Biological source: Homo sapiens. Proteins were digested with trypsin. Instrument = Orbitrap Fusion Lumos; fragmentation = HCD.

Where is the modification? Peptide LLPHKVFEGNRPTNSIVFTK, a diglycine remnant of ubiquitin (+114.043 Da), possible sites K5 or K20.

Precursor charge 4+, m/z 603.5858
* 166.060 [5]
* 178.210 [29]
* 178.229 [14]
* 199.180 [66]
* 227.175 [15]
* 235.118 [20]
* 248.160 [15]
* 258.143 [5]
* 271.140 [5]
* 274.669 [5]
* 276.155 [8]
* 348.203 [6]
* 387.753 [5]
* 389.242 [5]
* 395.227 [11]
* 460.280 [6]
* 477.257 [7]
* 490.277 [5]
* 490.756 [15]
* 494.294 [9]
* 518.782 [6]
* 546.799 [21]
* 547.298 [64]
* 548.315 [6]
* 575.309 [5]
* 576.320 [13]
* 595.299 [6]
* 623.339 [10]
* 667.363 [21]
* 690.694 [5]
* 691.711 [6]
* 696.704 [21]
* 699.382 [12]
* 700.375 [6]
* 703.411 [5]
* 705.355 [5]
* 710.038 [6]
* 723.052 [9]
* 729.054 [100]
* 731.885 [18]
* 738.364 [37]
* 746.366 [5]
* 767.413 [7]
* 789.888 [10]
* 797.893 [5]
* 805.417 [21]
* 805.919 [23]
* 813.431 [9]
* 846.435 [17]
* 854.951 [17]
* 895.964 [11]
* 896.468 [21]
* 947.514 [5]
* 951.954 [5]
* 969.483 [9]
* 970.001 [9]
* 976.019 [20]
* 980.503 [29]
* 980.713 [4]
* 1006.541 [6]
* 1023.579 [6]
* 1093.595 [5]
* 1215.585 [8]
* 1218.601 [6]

The ion evidence from y12^2 at 667.363, y13^2 at 731.885 and y14^2 at 805.417 matches a modified K5 and not a modification on K20. The peptide is LLPHK[GG]VFEGNRPTNSIVFTK, with the modification on K5.

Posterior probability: 0.99
Ion assignments: [(199.180, "a2"), (227.175, "b2"), (235.118, "PH internal"), (248.160, "y2"), (348.203, "LPH internal"), (395.227, "y3"), (477.257, "PHK[GG] internal"), (494.294, "y4"), (575.309, "y19^4"), (576.320, "PHK[GG]V internal"), (667.363, "y12^2"), (696.704, "y17^3"), (729.054, "y18^3"), (731.885, "y13^2"), (805.417, "y14^2"), (805.919, "y14^2 M+1"), (846.435, "y15-NH3^2"), (854.951, "y15^2"), (976.019, "y16^2")]